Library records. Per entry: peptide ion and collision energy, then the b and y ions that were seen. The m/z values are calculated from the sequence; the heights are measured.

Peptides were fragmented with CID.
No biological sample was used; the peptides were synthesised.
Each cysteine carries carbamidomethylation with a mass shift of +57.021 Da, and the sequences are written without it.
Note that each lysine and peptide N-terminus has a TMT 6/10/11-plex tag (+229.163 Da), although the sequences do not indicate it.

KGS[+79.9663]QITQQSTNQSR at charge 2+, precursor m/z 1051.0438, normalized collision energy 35
1926.969 : 4 = b13
1839.937 : 8 = b12
1711.878 : 7 = b11
1597.835 : 1 = b10
1514.660 : 17 = y13
1496.787 : 4 = b9
1457.638 : 10 = y12
1409.755 : 20 = b8
1290.640 : 100 = y11
1281.697 : 17 = b7
1162.581 : 30 = y10
1052.591 : 3 = b5
963.988 : 15 = b13++
948.449 : 53 = y8
939.507 : 7 = b4
920.472 : 6 = b12++
820.391 : 47 = y7
757.833 : 1 = y13++
705.381 : 3 = b8++
692.332 : 46 = y6
645.823 : 2 = y11++
644.450 : 22 = b2
605.300 : 17 = y5
587.428 : 56 = b1
504.252 : 17 = y4
390.210 : 8 = y3

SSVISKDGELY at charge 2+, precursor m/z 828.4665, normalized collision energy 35
1339.731 : 3 = y10
1252.699 : 2 = y9
1153.630 : 7 = y8
1040.546 : 13 = y7
953.514 : 3 = y6
737.930 : 54 = b10++
703.419 : 3 = b5
681.387 : 70 = b9++
616.387 : 12 = b4
588.355 : 100 = b7++
530.842 : 7 = b6++
503.303 : 9 = b3
404.234 : 5 = b2
317.202 : 2 = b1

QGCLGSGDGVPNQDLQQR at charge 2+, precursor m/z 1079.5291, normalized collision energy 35
1983.939 : 3 = b17
1855.881 : 1 = b16
1800.829 : 6 = y17
1743.808 : 1 = y16
1727.822 : 2 = b15
1614.738 : 16 = b14
1583.777 : 3 = y15
1499.711 : 2 = b13
1470.693 : 9 = y14
1413.672 : 3 = y13
1371.652 : 2 = b12
1326.640 : 6 = y12
1269.618 : 2 = y11
1160.557 : 48 = b10
1154.591 : 92 = y10
1097.570 : 2 = y9
1061.488 : 13 = b9
1004.467 : 100 = b8
998.501 : 63 = y8
901.449 : 1 = y7
889.440 : 3 = b7
832.418 : 7 = b6
787.406 : 3 = y6
745.386 : 5 = b5
688.365 : 8 = b4
659.347 : 3 = y5
575.281 : 8 = b3
544.320 : 24 = y4
415.250 : 2 = b2
358.229 : 4 = b1